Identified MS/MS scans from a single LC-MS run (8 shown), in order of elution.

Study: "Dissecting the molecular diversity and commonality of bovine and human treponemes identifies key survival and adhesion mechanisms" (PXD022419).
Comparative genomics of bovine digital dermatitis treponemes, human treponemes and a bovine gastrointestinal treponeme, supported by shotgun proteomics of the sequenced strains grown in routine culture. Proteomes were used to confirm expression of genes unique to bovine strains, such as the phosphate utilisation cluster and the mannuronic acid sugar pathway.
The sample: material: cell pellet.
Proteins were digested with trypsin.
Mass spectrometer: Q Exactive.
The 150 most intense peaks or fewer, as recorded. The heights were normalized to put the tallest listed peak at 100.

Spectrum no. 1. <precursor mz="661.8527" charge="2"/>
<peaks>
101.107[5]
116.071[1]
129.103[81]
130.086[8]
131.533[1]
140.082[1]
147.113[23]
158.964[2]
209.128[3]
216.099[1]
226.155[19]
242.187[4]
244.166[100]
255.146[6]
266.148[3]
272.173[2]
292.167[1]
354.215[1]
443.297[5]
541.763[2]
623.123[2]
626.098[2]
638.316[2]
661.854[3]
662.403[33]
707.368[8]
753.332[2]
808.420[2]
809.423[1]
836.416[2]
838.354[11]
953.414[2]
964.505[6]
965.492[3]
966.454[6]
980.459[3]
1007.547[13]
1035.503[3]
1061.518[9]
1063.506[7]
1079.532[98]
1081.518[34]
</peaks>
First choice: IKTNIDEKDPK + a sodium ion in place of a proton (+21.982 Da) (site open) (good, 90%)
Protein: BMP family ABC transporter substrate-binding protein (FUT82_12460, A0AAE6M7N3)
Peaks accounted for: 101.107 = immonium K | 129.103 = y1-H2O | 130.086 = y1-NH3 | 147.113 = y1 | 216.099 = int. TN | 226.155 = y2-H2O | 242.187 = b2 | 244.166 = y2 | 638.316 = y5 | 661.854 = precursor²⁺ | 753.332 = y6 | 808.420 = a7 | 809.423 = a7 13C | 836.416 = b7 | 964.505 = b8 | 980.459 = y8 | 1061.518 = b9-H2O | 1063.506 = y9-H2O | 1079.532 = b9 | 1081.518 = y9

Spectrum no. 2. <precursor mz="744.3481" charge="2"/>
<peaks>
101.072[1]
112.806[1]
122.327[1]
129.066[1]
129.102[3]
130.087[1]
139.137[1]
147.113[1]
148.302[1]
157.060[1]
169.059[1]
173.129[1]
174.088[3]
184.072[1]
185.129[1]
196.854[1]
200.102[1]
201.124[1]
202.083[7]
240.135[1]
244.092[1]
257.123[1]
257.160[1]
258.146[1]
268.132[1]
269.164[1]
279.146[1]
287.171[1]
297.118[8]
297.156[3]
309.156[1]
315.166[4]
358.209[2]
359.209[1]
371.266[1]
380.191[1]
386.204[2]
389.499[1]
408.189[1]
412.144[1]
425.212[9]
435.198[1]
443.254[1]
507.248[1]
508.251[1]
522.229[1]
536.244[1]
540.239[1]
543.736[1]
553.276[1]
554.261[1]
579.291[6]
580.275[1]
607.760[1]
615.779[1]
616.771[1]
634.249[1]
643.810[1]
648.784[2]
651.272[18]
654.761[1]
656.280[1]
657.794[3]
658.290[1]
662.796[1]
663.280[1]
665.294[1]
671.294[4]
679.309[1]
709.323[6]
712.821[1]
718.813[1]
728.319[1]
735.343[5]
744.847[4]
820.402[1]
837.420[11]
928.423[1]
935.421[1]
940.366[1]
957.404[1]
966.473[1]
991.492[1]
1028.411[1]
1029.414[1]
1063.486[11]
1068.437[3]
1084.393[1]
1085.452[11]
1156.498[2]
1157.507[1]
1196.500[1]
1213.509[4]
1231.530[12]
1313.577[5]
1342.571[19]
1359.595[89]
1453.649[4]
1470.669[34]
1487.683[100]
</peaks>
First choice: NSLAQDYRDQQK with a sodium ion in place of a proton (+21.982 Da) (unlocalised) (good, 90%)
Peaks accounted for: 101.072 = immonium Q | 129.102 = y1-H2O | 130.087 = y1-NH3 | 147.113 = y1 | 174.088 = a2 | 184.072 = b2-H2O | 202.083 = b2 | 257.160 = y2-H2O | 258.146 = y2-NH3 | 287.171 = a3 | 297.156 = b3-H2O | 315.166 = b3 | 358.209 = a4 | 359.209 = a4 13C | 386.204 = b4 | 435.198 = int. YRD | 634.249 = b6-NH3 | 643.810 = y10²⁺ | 651.272 = b6 | 671.294 = b11²⁺ | 735.343 = precursor-H2O²⁺ | 820.402 = y6-NH3 | 837.420 = y6 | 957.404 = y7-NH3 | 1068.437 = b9-NH3 | 1085.452 = b9 | 1156.498 = y9-NH3 | 1157.507 = y9-NH3 13C | 1196.500 = b10-NH3 | 1213.509 = b10 | 1487.683 = precursor

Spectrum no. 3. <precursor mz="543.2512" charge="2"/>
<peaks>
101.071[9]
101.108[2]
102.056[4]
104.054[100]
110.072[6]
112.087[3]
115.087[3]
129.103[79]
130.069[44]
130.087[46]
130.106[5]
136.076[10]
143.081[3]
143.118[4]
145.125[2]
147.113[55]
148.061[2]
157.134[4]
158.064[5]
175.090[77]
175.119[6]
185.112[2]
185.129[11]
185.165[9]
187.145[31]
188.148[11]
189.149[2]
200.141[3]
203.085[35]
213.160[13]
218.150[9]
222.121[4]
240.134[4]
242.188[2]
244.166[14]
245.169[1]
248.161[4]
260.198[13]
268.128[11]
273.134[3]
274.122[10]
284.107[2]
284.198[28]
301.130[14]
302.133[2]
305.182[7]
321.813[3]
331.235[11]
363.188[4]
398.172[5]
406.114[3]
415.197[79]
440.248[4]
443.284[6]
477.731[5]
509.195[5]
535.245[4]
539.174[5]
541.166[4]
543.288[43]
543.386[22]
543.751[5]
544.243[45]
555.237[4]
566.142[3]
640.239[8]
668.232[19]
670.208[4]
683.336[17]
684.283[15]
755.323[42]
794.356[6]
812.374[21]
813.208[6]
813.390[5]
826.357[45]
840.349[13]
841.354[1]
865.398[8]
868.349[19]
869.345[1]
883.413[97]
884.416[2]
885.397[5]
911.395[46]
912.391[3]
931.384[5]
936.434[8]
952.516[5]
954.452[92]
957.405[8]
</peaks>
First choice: MAAENEISAK + a sodium ion in place of a proton (+21.982 Da) (site open) (good, 90%)
Protein: META domain-containing protein (FUT82_14240, A0A0B7GWS9)
Peaks accounted for: 101.108 = immonium K | 102.056 = immonium E | 104.054 = immonium M | 115.087 = int. AA-CO | 129.103 = y1-H2O | 130.087 = y1-NH3 | 130.106 = y1-H2O 13C | 143.081 = int. AA | 147.113 = y1 | 175.090 = a2 | 200.141 = y2-H2O | 203.085 = b2 | 218.150 = y2 | 274.122 = b3 | 305.182 = y3 | 477.731 = y9²⁺ | 640.239 = a6 | 668.232 = b6 | 683.336 = y6 | 812.374 = y7 | 840.349 = a8 | 841.354 = a8 13C | 865.398 = y8-H2O | 868.349 = b8 | 883.413 = y8 | 884.416 = y8 13C | 936.434 = y9-H2O | 954.452 = y9

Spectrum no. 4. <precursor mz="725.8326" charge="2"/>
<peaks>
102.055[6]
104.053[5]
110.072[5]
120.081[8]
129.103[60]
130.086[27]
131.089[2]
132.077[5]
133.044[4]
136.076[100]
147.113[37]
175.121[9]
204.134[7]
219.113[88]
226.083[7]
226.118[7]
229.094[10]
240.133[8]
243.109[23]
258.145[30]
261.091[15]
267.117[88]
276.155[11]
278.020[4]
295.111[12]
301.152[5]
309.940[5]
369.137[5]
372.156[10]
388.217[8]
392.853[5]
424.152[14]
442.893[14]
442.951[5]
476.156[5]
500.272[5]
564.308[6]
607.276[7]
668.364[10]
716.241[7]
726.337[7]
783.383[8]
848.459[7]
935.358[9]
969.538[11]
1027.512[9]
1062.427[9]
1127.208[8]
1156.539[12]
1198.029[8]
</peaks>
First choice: YMEMIDKEIEK, carrying a sodium ion in place of a proton (+21.982 Da) at an undetermined site (good, 90%)
Protein: Cytoplasmic filament protein A (cfpA, Q9RR47)
Peaks accounted for: 102.055 = immonium E | 104.053 = immonium M | 129.103 = y1-H2O | 130.086 = y1-NH3 | 131.089 = y1-NH3 13C | 136.076 = immonium Y | 147.113 = y1 | 258.145 = y2-H2O | 261.091 = int. ME | 267.117 = a2 | 276.155 = y2 | 295.111 = b2 | 424.152 = b3 | 668.364 = y5 | 783.383 = y6 | 1027.512 = y8 | 1062.427 = b8

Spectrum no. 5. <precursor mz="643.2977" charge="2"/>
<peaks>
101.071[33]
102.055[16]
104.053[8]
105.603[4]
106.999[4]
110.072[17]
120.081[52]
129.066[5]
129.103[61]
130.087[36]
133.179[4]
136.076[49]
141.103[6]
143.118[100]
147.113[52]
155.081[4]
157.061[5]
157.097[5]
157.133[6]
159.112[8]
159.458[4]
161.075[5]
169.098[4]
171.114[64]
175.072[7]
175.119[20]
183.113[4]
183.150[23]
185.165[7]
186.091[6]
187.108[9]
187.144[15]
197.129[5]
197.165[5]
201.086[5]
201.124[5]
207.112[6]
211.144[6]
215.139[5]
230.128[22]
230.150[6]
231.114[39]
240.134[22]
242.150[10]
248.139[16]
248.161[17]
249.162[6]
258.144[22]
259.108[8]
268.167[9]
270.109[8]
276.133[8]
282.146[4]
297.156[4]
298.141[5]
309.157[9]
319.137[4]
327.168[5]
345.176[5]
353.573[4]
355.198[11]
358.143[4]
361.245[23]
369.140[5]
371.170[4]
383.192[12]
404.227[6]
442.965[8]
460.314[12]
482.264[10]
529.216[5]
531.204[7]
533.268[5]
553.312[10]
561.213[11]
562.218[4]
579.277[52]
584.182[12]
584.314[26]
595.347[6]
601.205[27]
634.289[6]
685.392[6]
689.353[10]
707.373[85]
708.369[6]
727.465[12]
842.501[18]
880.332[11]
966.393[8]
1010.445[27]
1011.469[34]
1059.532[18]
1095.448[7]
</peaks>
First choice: QFGMDPAQLEK + a sodium ion in place of a proton (+21.982 Da) (site open) (good, 90%)
Protein: Trigger factor (tig, A0AAE6M8H5)
Peaks accounted for: 101.071 = a1 | 102.055 = immonium E | 104.053 = immonium M | 120.081 = immonium F | 129.103 = y1-H2O | 130.087 = y1-NH3 | 147.113 = y1 | 248.139 = a2 | 258.144 = y2-H2O | 259.108 = b2-NH3 | 276.133 = b2 | 297.156 = int. PAQ | 579.277 = y10²⁺ | 584.182 = b5-NH3 | 601.205 = b5 | 634.289 = precursor-H2O²⁺ | 685.392 = y6 | 880.332 = b8-NH3 | 1010.445 = b9

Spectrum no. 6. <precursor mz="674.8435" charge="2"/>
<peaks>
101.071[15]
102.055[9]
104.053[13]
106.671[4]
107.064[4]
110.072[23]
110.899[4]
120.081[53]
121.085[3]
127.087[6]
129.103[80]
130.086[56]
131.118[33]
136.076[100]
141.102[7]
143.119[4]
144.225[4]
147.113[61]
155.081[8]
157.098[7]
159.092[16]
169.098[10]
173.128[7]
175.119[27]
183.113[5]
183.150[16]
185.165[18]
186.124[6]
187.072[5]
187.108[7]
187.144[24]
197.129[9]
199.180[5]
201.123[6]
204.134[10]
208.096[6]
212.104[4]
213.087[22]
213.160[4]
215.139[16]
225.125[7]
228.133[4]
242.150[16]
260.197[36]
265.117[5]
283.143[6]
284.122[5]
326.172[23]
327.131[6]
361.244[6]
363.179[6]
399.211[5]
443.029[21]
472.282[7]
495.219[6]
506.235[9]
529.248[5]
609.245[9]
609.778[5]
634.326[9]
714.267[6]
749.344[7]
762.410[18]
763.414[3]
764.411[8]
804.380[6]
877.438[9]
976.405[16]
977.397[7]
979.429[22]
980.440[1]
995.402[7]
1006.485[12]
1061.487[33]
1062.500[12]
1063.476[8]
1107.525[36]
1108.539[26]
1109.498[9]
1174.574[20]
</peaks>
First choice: LQTEDFYGILK with a sodium ion in place of a proton (+21.982 Da); the site is not settled (good, 90%)
Peaks accounted for: 101.071 = immonium Q | 102.055 = immonium E | 120.081 = immonium F | 121.085 = immonium F 13C | 129.103 = y1-H2O | 130.086 = y1-NH3 | 136.076 = immonium Y | 147.113 = y1 | 225.125 = b2-NH3 | 242.150 = b2 | 260.197 = y2 | 326.172 = b3-NH3 | 609.245 = b5 | 609.778 = y10-NH3²⁺ | 877.438 = y7 | 976.405 = b8 | 1006.485 = y8 | 1107.525 = y9

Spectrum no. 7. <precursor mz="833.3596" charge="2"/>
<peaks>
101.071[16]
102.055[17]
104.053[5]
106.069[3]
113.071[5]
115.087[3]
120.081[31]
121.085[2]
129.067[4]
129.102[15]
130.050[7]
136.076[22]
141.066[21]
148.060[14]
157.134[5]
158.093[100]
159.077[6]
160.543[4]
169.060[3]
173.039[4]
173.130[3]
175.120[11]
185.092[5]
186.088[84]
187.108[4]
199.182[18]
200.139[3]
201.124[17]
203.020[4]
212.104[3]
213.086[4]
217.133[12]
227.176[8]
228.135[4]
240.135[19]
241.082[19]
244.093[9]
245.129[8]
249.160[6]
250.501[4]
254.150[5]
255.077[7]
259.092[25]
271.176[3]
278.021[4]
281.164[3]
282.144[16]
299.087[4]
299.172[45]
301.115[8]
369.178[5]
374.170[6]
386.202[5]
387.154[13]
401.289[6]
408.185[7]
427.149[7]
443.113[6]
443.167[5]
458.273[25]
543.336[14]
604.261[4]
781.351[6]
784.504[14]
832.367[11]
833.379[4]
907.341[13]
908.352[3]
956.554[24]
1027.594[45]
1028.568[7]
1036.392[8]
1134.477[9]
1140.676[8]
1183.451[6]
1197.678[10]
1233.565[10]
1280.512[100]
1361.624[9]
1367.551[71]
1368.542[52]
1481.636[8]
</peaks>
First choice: NAISPFEMYSVQEE plus a sodium ion in place of a proton (+21.982 Da), site not determined (good, 90%)
Protein: Uncharacterized protein (FUT82_04225, A0A0B7GWT7)
Peaks accounted for: 101.071 = immonium Q | 102.055 = immonium E | 104.053 = immonium M | 120.081 = immonium F | 121.085 = immonium F 13C | 130.050 = y1-H2O | 136.076 = immonium Y | 148.060 = y1 | 158.093 = a2 | 169.060 = b2-NH3 | 173.130 = int. IS-CO | 185.092 = int. SP | 186.088 = b2 | 187.108 = int. SV | 200.139 = int. VQ-CO | 201.124 = int. IS | 217.133 = int. PF-CO | 228.135 = int. VQ | 245.129 = int. PF | 271.176 = a3 | 281.164 = b3-H2O | 282.144 = b3-NH3 | 299.087 = y2 | 299.172 = b3 | 369.178 = b4-NH3 | 374.170 = int. PFE | 386.202 = b4 | 427.149 = y3 | 907.341 = y7 | 908.352 = y7 13C | 1036.392 = y8 | 1183.451 = y9 | 1280.512 = y10 | 1367.551 = y11

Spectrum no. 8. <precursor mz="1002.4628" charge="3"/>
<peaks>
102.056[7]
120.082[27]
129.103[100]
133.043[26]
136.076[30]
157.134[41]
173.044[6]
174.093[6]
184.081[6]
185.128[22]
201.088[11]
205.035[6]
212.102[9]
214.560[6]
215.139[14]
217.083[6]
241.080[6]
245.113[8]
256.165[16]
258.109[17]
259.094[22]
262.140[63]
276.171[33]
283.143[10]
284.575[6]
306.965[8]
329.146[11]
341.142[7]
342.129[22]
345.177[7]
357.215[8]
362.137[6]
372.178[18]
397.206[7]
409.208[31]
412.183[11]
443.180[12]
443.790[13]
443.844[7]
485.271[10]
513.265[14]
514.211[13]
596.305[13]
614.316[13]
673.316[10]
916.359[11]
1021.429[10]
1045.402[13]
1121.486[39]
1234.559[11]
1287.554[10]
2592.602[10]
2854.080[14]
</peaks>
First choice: ALAEGATPEDTAC[+57.0215]IEELLTTMDTYFKD (good, 90%)
Calculated mass: 3004.3569 Da; Precursor mass error: +3.2 ppm; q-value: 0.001; Protein: Elongation factor Tu (tufA, A0A0B7GXP9); Cleavage: one end was not made by the enzyme
Peaks accounted for: 102.056 = immonium E | 120.082 = immonium F | 133.043 = immonium C(cam) | 136.076 = immonium Y | 157.134 = a2 | 185.128 = b2 | 201.088 = int. AE | 215.139 = int. LT | 217.083 = int. DT | 241.080 = int. EE-H2O | 245.113 = y2-NH3 | 256.165 = b3 | 258.109 = int. AEG | 259.094 = int. EE | 262.140 = y2 | 276.171 = int. FK | 329.146 = int. AEGA | 342.129 = int. PED | 372.178 = int. IEE | 409.208 = y3 | 443.180 = int. TPED | 485.271 = a6 | 513.265 = b6 | 514.211 = int. PEDTA | 596.305 = b7-H2O | 614.316 = b7 | 673.316 = y5 | 1121.486 = y9 | 1234.559 = y10 | 1287.554 = b13